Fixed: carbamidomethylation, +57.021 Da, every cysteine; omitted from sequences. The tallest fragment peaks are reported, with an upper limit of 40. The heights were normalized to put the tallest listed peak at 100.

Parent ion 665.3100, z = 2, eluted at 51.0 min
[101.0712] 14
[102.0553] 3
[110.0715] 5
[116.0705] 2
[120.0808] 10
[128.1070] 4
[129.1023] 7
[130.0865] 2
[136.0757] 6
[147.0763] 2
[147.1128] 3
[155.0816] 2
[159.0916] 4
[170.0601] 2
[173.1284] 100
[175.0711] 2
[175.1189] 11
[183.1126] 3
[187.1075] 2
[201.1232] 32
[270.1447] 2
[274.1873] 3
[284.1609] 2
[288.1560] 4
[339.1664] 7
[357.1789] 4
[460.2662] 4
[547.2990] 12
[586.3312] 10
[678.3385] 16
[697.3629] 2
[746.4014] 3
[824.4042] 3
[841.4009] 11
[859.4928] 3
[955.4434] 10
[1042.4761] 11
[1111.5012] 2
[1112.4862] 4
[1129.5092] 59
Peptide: TVSSNYMSWVR [0.90]
Chemical formula: C58H88N16O18S
Marked peaks: 175.1189 = y1, 274.1873 = y2, 460.2662 = y3, 547.2990 = y4, 678.3385 = y5, 841.4009 = y6, 955.4434 = y7, 1042.4761 = y8, 1129.5092 = y9, 201.1232 = b2, 288.1560 = b3, 1111.5012 = y9-H2O, 1112.4862 = y9-NH3, 183.1126 = b2-H2O, 270.1447 = b3-H2O, 357.1789 = b4-H2O, 173.1284 = a2, 147.0763 = int SS-CO, 175.0711 = int SS, 187.1075 = int VS, 136.0757 = Imm-Y, 159.0916 = Imm-W

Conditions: Organism: Homo sapiens. Serum autoantibodies from pemphigus patients were affinity-purified on the autoantigen desmoglein, and the bound and unbound antibody fractions were sequenced by mass spectrometry. The aim was to define the clonal diversity and variable gene usage of the serum autoantibody response and compare it with genetic (phage display) data. Some patients were sampled repeatedly over years to follow clonal dynamics. The sample: material: serum antibodies; extract: desmoglein affinity-purified (bound) fraction; method: LC-MS/MS, Q Exactive Plus. The technique used to fragment the peptides was HCD.